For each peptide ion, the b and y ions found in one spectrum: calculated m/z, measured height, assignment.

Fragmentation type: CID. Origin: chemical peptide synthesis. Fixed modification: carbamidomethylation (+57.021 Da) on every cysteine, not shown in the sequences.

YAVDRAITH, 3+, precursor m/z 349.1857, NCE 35
129.066  1 y2++;
156.077  3 y1;
185.608  1 y3++;
221.126  1 y4++;
235.108  15 b2;
257.124  1 y2;
299.177  3 y5++;
303.156  1 b5++;
334.176  3 b3;
338.674  1 b6++;
356.690  6 y6++;
370.208  1 y3;
395.216  1 b7++;
406.225  100 y7++;
441.246  1 y4;
441.743  48 y8++;
445.740  1 b8++;
449.203  1 b4;
597.347  1 y5;
605.304  1 b5;
676.341  1 b6;
712.374  1 y6;
789.425  1 b7

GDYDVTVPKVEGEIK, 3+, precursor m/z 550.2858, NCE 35
173.056  5 b2;
195.123  1 y3++;
260.197  4 y2;
288.155  1 y5++;
336.119  3 b3;
337.690  1 y6++;
401.737  1 y7++;
446.261  1 y4;
450.263  56 y8++;
488.243  1 b9++;
499.798  16 y9++;
550.214  1 b5;
550.322  1 y10++;
575.304  1 y5;
599.856  23 y11++;
602.298  1 b11++;
651.262  3 b6;
657.369  49 y12++;
674.372  2 y6;
695.330  2 b13++;
738.901  100 y13++;
750.330  2 b7;
796.414  1 y14++;
802.467  1 y7;
847.383  1 b8;
899.520  6 y8;
975.478  1 b9;
998.588  1 y9;
1074.547  1 b10;
1099.636  1 y10;
1198.704  1 y11;
1389.653  1 b13

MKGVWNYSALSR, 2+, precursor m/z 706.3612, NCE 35
260.143  7 b2;
262.151  4 y2;
317.164  4 b3;
375.235  5 y3;
416.233  15 b4;
440.213  1 b7++;
446.272  7 y4;
483.729  1 b8++;
498.749  1 y8++;
519.247  1 b9++;
533.304  20 y5;
548.283  1 y9++;
576.793  2 y10++;
602.312  11 b5;
619.305  1 b11++;
640.841  24 y11++;
696.367  38 y6;
716.355  2 b6;
810.410  40 y7;
879.418  6 b7;
966.450  3 b8;
996.490  100 y8;
1037.487  2 b9;
1095.558  9 y9;
1150.571  4 b10;
1152.580  80 y10;
1237.603  4 b11;
1280.675  2 y11

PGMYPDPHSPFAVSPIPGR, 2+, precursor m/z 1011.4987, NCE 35
286.122  1 b3;
329.193  3 y3;
442.277  1 y4;
449.185  8 b4;
472.272  1 y9++;
520.798  1 y10++;
539.330  5 y5;
540.234  1 b10++;
546.238  2 b5;
564.314  1 y11++;
613.769  1 b11++;
626.362  12 y6;
632.844  1 y12++;
649.287  1 b12++;
661.265  42 b6;
681.370  10 y13++;
725.430  2 y7;
738.883  1 y14++;
742.337  1 b14++;
758.318  1 b7;
787.410  10 y15++;
796.468  2 y8;
847.406  1 b16++;
868.941  10 y16++;
895.377  6 b8;
924.443  1 b18++;
934.462  3 y17++;
943.536  1 y9;
962.972  3 y18++;
982.409  10 b9;
1040.589  20 y10;
1079.462  1 b10;
1127.621  13 y11;
1226.530  2 b11;
1264.680  2 y12;
1297.567  2 b12;
1361.732  100 y13;
1396.635  8 b13;
1476.759  2 y14;
1483.667  3 b14;
1573.812  15 y15;
1580.720  1 b15;
1693.804  5 b16;
1736.875  1 y16;
1790.857  1 b17;
1847.879  1 b18;
1867.916  1 y17

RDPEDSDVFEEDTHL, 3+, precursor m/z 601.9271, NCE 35
185.098  1 b3++;
243.121  1 y4++;
269.161  4 y2;
272.135  1 b2;
307.132  1 b5++;
307.643  1 y5++;
350.648  2 b6++;
369.188  1 b3;
370.208  3 y3;
372.164  3 y6++;
408.162  5 b7++;
445.698  26 y7++;
457.696  42 b8++;
485.235  10 y4;
495.232  4 y8++;
498.231  2 b4;
531.230  21 b9++;
552.746  6 y9++;
595.752  2 b10++;
596.262  2 y10++;
613.258  3 b5;
614.278  16 y5;
653.775  1 y11++;
660.273  18 b11++;
700.290  2 b6;
717.786  7 b12++;
718.297  7 y12++;
743.321  21 y6;
766.823  1 y13++;
768.310  18 b13++;
815.317  26 b7;
824.336  1 y14++;
836.840  100 b14++;
890.389  32 y7;
914.385  29 b8;
989.457  1 y8;
1061.453  3 b9;
1104.484  1 y9;
1190.496  1 b10;
1191.516  1 y10;
1435.586  1 y12;
1535.613  1 b13

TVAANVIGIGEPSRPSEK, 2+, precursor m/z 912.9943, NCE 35
272.160  1 b3;
276.155  1 y2;
343.198  1 b4;
363.187  1 y3;
457.241  4 b5;
460.240  11 y4;
550.291  1 y10++;
556.309  9 b6;
578.801  2 y11++;
616.341  5 y5;
635.344  6 y12++;
669.393  6 b7;
683.378  1 b14++;
684.878  2 y13++;
703.373  3 y6;
726.414  5 b8;
741.899  6 y14++;
775.420  1 b16++;
777.418  20 y15++;
800.426  79 y7;
812.936  24 y16++;
839.499  13 b9;
839.942  13 b17++;
862.471  3 y17++;
896.520  11 b10;
929.469  11 y8;
986.490  92 y9;
1025.563  8 b11;
1099.574  18 y10;
1122.615  2 b12;
1156.596  100 y11;
1209.647  2 b13;
1269.680  58 y12;
1365.749  18 b14;
1368.748  11 y13;
1482.791  8 y14;
1549.833  1 b16;
1553.828  3 y15;
1624.865  2 y16;
1678.876  3 b17;
1723.934  1 y17

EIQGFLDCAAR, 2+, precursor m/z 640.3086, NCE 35
243.134  2 b2;
246.156  6 y2;
296.629  1 y5++;
317.193  5 y3;
353.171  23 y6++;
371.193  6 b3;
426.705  1 y7++;
428.214  3 b4;
455.216  1 y8++;
477.224  23 y4;
519.245  73 y9++;
575.282  15 b5;
592.251  68 y5;
688.366  10 b6;
705.335  100 y6;
803.393  5 b7;
852.403  16 y7;
909.425  61 y8;
963.424  2 b8;
1034.461  3 b9;
1037.483  10 y9;
1105.498  4 b10;
1150.567  1 y10

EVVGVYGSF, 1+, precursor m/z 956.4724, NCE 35
310.140  11 y3;
328.187  1 b3;
385.208  17 b4;
473.203  38 y4;
484.277  48 b5;
572.271  6 y5;
629.293  81 y6;
647.340  58 b6;
704.361  38 b7;
728.361  80 y7;
791.393  100 b8;
827.430  1 y8

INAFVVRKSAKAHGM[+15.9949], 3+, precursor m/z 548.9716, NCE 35
166.053  2 y1;
216.089  1 y4++;
223.075  2 y2;
228.134  10 b2;
280.136  1 y5++;
299.171  5 b3;
359.171  3 y7++;
360.134  1 y3;
423.219  1 y8++;
431.171  3 y4;
446.240  1 b4;
464.790  2 b8++;
501.269  5 y9++;
508.306  3 b9++;
550.803  1 y10++;
559.266  1 y5;
600.338  17 y11++;
607.872  1 b11++;
630.303  4 y6;
643.391  1 b12++;
644.377  1 b6;
673.872  22 y12++;
709.390  100 y13++;
711.920  6 b13++;
717.335  6 y7;
740.431  9 b14++;
766.412  55 y14++;
800.478  1 b7;
845.430  1 y8;
928.573  1 b8;
1001.531  1 y9;
1015.605  1 b9;
1086.642  1 b10;
1199.668  1 y11

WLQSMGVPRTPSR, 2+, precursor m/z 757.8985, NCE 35
262.151  7 y2;
300.171  22 b2;
357.206  28 y6++;
359.204  38 y3;
406.741  5 y7++;
428.229  30 b3;
435.251  11 y8++;
460.251  60 y4;
500.771  35 y9++;
515.261  15 b4;
528.276  9 b9++;
544.287  25 y10++;
608.317  58 y11++;
616.353  6 y5;
627.327  20 b11++;
646.302  9 b5;
664.859  57 y12++;
670.843  41 b12++;
703.323  21 b6;
713.405  100 y6;
802.392  24 b7;
812.474  9 y7;
869.495  31 y8;
899.444  5 b8;
1000.536  14 y9;
1055.546  74 b9;
1087.568  19 y10;
1156.593  52 b10;
1215.626  17 y11;
1253.646  8 b11;
1328.710  2 y12;
1340.678  73 b12

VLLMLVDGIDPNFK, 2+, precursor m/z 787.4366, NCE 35
294.181  6 y2;
326.244  9 b3;
408.224  3 y3;
453.222  1 y8++;
457.284  14 b4;
502.756  1 y9++;
505.277  100 y4;
559.298  1 y10++;
570.368  28 b5;
620.304  81 y5;
624.818  6 y11++;
669.437  37 b6;
681.360  17 y12++;
733.388  14 y6;
737.902  1 y13++;
790.409  1 y7;
841.485  14 b8;
905.436  74 y8;
954.569  61 b9;
1004.505  57 y9;
1069.596  46 b10;
1117.589  24 y10;
1166.649  1 b11;
1248.629  12 y11;
1280.692  4 b12;
1361.713  5 y12;
1427.760  8 b13;
1474.797  1 y13

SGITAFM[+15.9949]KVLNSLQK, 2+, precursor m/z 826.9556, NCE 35
258.145  20 b3;
275.171  19 y2;
359.193  12 b4;
388.255  22 y3;
401.245  2 y7++;
426.718  3 b8++;
430.230  18 b5;
465.293  1 y8++;
475.287  41 y4;
476.252  17 b9++;
538.810  11 y9++;
577.298  15 b6;
589.330  77 y5;
612.344  18 y10++;
633.332  18 b12++;
647.863  33 y11++;
689.874  16 b13++;
698.387  94 y12++;
702.414  100 y6;
724.333  12 b7;
753.903  13 b14++;
754.929  19 y13++;
783.440  36 y14++;
801.483  80 y7;
852.428  16 b8;
929.578  64 y8;
951.497  52 b9;
1064.581  62 b10;
1076.613  41 y9;
1178.624  39 b11;
1223.682  58 y10;
1265.656  22 b12;
1294.719  25 y11;
1378.740  37 b13;
1395.766  16 y12;
1506.798  17 b14;
1508.850  8 y13

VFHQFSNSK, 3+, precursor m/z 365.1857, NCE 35
147.113  1 y1;
192.605  1 b3++;
218.114  1 y4++;
234.145  1 y2;
247.144  1 b2;
256.634  1 b4++;
291.648  1 y5++;
330.169  1 b5++;
348.188  3 y3;
355.677  2 y6++;
373.685  1 b6++;
384.203  3 b3;
424.206  14 y7++;
430.706  1 b7++;
435.220  4 y4;
474.222  1 b8++;
497.741  100 y8++;
512.262  1 b4;
582.288  2 y5;
659.330  1 b5;
710.347  2 y6;
746.362  1 b6

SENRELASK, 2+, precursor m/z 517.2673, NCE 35
147.113  2 y1;
217.082  4 b2;
234.145  16 y2;
244.117  3 b4++;
274.158  1 y5++;
305.182  11 y3;
308.638  1 b5++;
331.125  1 b3;
352.208  1 y6++;
365.180  1 b6++;
400.698  10 b7++;
409.230  100 y7++;
418.266  18 y4;
444.215  2 b8++;
473.751  8 y8++;
487.226  10 b4;
547.309  4 y5;
616.269  22 b5;
703.410  3 y6;
729.353  23 b6;
800.390  63 b7;
817.453  9 y7;
887.422  40 b8;
946.495  1 y8